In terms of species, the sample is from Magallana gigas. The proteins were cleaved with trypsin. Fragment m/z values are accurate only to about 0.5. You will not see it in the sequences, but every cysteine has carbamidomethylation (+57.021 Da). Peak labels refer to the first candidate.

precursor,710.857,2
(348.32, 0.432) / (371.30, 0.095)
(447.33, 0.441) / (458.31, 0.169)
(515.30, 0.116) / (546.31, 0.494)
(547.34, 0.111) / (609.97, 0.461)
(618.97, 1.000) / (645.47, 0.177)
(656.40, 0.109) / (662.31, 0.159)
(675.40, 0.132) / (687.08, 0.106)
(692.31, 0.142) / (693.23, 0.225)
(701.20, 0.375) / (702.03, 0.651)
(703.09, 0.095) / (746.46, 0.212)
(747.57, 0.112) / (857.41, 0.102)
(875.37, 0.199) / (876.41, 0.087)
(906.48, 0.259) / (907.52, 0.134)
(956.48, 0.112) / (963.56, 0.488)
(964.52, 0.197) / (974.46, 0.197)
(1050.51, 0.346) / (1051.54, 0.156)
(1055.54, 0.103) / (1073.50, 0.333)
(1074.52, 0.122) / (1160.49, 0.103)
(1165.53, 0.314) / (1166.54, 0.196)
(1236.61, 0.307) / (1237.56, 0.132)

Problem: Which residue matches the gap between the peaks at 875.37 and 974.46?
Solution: The separation is 99.09, consistent with valine (V) at residue mass 99.07.

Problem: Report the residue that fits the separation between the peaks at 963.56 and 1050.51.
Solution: The interval measures 86.95 and matches serine (S), residue mass 87.03.

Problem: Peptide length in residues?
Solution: 15 residues.

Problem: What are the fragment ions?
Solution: 348.32 [y4]; 447.33 [y5 +V]; 546.31 [y6 +V]; 645.47 [y7 +V]; 746.46 [y8 +T]; 906.48 [y9 +C]; 963.56 [y10 +G]; 1050.51 [y11 +S]; 1165.53 [y12 +D]; 1236.61 [y13 +A]; 618.97 [y13 2+]; 371.30 [b4]; 458.31 [b5 +S]; 515.30 [b6 +G]; 875.37 [b9 +CTV]; 974.46 [b10 +V]; 1073.50 [b11 +V]; 1160.49 [b12 +S]; 857.41 [b9-H2O]; 956.48 [b10-H2O]; 1055.54 [b11-H2O]; 675.40 [y14 2+ or b7]; 702.03 [precursor-H2O 2+]; 547.34 [y6 iso1]; 747.57 [y8 iso1]; 876.41 [b9 iso1]; 907.52 [y9 iso1]; 964.52 [y10 iso1]; 1051.54 [y11 iso1]; 1074.52 [b11 iso1]; 1166.54 [y12 iso1]; 1237.56 [y13 iso1]

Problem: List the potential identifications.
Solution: AIADSGCTVVVSGGK 99%

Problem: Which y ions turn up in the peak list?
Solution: y4, y5, y6, y7, y8, y9, y10, y11, y12 and y13.